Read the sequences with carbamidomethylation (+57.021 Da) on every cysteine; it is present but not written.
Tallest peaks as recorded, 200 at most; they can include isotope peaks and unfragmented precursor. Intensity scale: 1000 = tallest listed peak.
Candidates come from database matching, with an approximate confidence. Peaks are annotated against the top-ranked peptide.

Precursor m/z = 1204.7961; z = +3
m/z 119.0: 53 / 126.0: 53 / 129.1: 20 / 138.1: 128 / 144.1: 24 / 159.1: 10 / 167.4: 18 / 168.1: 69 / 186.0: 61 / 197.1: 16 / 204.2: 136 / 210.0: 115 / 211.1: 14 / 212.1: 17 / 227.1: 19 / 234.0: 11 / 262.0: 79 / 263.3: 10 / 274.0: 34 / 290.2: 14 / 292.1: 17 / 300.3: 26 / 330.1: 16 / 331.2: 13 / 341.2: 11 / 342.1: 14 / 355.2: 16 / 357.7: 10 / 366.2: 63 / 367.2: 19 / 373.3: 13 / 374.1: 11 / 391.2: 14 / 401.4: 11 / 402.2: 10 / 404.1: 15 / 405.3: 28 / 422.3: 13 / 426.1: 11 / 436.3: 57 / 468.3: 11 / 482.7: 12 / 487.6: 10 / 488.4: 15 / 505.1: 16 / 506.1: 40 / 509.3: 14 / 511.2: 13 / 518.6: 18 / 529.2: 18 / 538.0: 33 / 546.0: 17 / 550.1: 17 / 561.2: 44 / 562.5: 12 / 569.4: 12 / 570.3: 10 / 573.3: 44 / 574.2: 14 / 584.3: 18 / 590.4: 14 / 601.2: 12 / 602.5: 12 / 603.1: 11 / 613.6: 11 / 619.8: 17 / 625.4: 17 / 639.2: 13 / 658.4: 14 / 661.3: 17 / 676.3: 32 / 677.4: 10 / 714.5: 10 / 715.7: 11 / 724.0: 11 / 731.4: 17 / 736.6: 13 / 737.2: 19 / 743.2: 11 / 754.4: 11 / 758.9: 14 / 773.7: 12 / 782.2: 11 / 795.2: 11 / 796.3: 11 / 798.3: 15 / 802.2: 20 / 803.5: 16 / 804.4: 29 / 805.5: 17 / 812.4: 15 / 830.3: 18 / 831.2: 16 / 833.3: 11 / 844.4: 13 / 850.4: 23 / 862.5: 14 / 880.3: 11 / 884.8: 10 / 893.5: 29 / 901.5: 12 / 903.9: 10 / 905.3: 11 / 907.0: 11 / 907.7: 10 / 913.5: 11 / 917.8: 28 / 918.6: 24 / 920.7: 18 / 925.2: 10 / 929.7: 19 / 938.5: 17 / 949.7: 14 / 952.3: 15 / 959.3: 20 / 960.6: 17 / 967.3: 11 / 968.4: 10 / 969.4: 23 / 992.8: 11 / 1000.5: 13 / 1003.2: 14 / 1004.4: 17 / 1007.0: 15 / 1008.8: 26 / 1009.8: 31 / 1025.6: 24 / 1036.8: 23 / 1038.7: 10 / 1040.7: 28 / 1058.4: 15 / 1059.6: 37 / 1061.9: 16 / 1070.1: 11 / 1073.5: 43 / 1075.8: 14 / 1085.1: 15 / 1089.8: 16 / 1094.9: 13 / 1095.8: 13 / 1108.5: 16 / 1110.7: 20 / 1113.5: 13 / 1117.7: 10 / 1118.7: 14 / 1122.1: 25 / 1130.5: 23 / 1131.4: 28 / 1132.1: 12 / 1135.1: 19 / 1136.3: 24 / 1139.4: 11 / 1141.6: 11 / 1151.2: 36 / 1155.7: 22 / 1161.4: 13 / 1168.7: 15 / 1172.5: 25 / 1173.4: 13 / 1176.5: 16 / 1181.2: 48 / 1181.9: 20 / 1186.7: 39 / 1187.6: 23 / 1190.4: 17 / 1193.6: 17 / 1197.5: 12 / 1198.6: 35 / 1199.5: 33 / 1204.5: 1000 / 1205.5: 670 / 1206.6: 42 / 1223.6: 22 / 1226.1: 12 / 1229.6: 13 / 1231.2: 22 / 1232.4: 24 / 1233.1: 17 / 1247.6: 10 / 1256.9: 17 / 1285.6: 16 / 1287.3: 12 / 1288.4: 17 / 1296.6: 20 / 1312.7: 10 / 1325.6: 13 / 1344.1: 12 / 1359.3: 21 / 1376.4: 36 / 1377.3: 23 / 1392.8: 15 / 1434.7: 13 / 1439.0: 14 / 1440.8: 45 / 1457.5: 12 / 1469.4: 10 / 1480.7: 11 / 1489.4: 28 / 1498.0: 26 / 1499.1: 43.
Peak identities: 436.3 y4, 573.3 y5 +H, 850.4 y7 +NY, 1073.5 y16 2+, 1130.5 y17 2+ +N, 1181.2 y18 2+ +T, 1440.8 y22 2+, 1117.7 y26 3+, 262.0 b2 +TC, 505.1 b4 +QD, 234.0 a2, 159.1 W immonium, 574.2 y5 M+1
Rank 1: TCQDINECETTNECREDEMCWNYHGGFR picked at isotope +1 - speculative; TCQDIN(deam)ECETTNECREDEMCWNYHGGFR - speculative; TCQDINECETTN(deam)ECREDEMCWNYHGGFR - speculative
From protein: EGF-containing fibulin-like extracellular matrix protein 1 (EFEMP1, Q12805)
Location: 331-358
Observed mass: 3611.366 Da (M+1 peak)

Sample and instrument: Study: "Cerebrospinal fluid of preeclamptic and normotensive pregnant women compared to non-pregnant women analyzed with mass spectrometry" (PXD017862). Species sampled: Homo sapiens. The sample: material: cerebrospinal fluid; clinical group: non-pregnant. Proteins were proteolysed with trypsin. Measured on Orbitrap Fusion Lumos (HCD). MS2 resolution: low (0.5 m/z tolerance).